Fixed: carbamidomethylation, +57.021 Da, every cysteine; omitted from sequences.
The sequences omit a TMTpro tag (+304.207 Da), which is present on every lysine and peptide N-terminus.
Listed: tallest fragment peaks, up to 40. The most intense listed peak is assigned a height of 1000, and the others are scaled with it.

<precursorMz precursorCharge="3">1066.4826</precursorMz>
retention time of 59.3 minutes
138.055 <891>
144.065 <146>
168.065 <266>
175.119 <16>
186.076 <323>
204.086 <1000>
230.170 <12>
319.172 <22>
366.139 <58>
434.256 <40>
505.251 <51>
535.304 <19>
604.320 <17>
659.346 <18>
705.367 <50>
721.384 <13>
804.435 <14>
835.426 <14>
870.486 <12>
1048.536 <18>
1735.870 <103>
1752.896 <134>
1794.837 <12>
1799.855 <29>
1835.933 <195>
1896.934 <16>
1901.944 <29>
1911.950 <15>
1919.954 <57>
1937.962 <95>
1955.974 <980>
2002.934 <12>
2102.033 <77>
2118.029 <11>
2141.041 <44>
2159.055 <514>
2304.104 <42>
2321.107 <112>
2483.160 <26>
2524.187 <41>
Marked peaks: y1 = 175.119, y3 = 319.172, y4 = 505.251, y5 = 604.320, y6 = 705.367, y7 = 804.435, b1 = 434.256, b2 = 535.304, b3 = 721.384, b4 = 835.426, b6 = 1048.536, oxonium HexNAc fragment = 138.055, oxonium HexNAc fragment = 144.065, oxonium HexNAc-2H2O = 168.065, oxonium HexNAc-H2O = 186.076, oxonium HexNAc = 204.086, oxonium HexHexNAc = 366.139, Y0 = 1752.896, Y1 = 1955.974, Y1+Fuc = 2102.033, Y2 = 2159.055, Y3 = 2321.107, Y4 = 2483.160
ID: ETWNN[Glycan:HexNAc4Hex3Fuc1]VTVWGSR (probable, 90%)
Mods: an N-glycan of composition HexNAc4Hex3Fuc1 on N5
Monoisotopic mass: 3196.4254 Da
Precursor error: +0.2 ppm
Protein's organism: Rattus norvegicus
Measured neutral mass: 3196.426 Da
Order taken from the database: G10-S11

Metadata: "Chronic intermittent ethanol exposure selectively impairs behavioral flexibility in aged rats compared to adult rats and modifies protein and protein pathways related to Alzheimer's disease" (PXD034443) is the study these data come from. This one is from Rattus norvegicus. Experimental condition: material: hippocampus; time: young adult (8 weeks old at start); tmt mix: ethanol gavage and water gavage rats; fraction: 24. The peptides result from digestion with trypsin. Instrument used: Q Exactive HF.